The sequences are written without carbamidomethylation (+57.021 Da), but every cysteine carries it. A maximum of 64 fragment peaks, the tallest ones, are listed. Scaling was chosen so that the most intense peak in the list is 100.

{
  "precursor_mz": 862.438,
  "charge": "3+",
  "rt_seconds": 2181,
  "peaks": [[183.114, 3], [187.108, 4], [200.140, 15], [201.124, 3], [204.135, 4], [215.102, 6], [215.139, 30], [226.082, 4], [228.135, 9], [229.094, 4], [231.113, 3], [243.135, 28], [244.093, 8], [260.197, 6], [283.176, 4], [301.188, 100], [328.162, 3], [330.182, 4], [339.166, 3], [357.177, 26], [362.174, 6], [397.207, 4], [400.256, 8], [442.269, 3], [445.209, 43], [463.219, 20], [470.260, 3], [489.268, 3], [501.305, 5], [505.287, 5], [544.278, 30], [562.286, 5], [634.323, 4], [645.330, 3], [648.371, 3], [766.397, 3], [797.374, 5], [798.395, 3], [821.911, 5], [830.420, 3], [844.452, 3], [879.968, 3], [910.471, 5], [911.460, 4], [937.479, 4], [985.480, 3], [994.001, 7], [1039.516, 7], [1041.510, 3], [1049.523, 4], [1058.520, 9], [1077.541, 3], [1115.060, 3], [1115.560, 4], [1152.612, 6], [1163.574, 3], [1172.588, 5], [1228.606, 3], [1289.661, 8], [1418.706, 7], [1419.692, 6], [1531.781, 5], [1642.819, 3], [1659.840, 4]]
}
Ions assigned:
mz,ion
215.139,a2
243.135,b2
357.177,b3
1058.520,y17++
1289.661,y10
994.001,y16++
1418.706,y11
1039.516,y8
260.197,y2
1152.612,y9
1531.781,y12
821.911,y13-NH3++
797.374,y6
505.287,y4
910.471,y7
1115.560,y18++ M+1
1659.840,y13
634.323,y5
1049.523,y17-H2O++
830.420,y13++
442.269,a4
1642.819,y13-NH3
985.480,y16-NH3++
766.397,y12++
339.166,b3-H2O
879.968,y14++
645.330,y10++
328.162,NNV internal
470.260,b4
1115.060,y18++
1163.574,b19++
Putative IDs:
1. LENLENNVQLEHLELYENMIK (high, 99%)
PTMs: none; Elemental formula: C113H181N29O38S; Calculated monoisotopic mass: 2584.2843 Da; Share of listed intensity explained: 39%; Cleavages seen: 16 of 20; Observed mass: 2584.292 Da; Order taken from the database: L1-E2, N18-M19, I20-K21

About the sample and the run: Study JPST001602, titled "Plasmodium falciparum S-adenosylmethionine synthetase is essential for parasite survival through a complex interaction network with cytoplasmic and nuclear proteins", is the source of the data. Experimental condition: organism: Plasmodium falciparum; strain: NF54; extract: streptavidin pull-down of biotinylated proteins; method: nanoLC-MS/MS Orbitrap Exploris 480 DDA positive mode. Enzymatic digestion was performed using trypsin. Fragmentation mode: HCD.